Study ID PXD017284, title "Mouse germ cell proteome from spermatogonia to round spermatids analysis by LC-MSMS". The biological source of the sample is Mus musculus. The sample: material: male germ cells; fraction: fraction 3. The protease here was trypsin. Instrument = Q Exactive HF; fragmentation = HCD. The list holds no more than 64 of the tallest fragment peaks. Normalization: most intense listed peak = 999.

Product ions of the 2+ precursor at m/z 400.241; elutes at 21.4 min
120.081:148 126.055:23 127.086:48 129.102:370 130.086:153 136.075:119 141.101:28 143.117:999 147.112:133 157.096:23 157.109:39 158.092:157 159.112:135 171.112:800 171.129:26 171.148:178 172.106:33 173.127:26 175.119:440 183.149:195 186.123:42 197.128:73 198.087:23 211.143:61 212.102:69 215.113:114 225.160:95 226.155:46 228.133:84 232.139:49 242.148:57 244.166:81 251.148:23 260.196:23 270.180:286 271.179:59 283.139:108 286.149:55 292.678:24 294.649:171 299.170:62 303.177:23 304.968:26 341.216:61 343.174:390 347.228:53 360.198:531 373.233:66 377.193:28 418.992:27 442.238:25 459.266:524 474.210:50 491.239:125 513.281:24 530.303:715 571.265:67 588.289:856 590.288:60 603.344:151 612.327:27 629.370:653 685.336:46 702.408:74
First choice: AVVAVGAGR, secure, 99%
Modifications: none
Explained intensity: 62%
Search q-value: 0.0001
Precursor neutral mass: 798.467 Da
Order not shown by the fragments: A1-V2
Identified fragments: internal VG-CO 129.102, a_2 143.117, internal VG 157.096, y_1-H2O 157.109, y_1-NH3 158.092, b_2 171.112, y_1 175.119, y_2-NH3 215.113, internal AVG 228.133, y_2 232.139, b_3 270.180, y_3-NH3 286.149, internal AVGA 299.170, y_3 303.177, b_4 341.216, y_4-NH3 343.174, y_4 360.198, y_5-NH3 442.238, y_5 459.266, y_6-NH3 513.281, y_6 530.303, y_7 629.370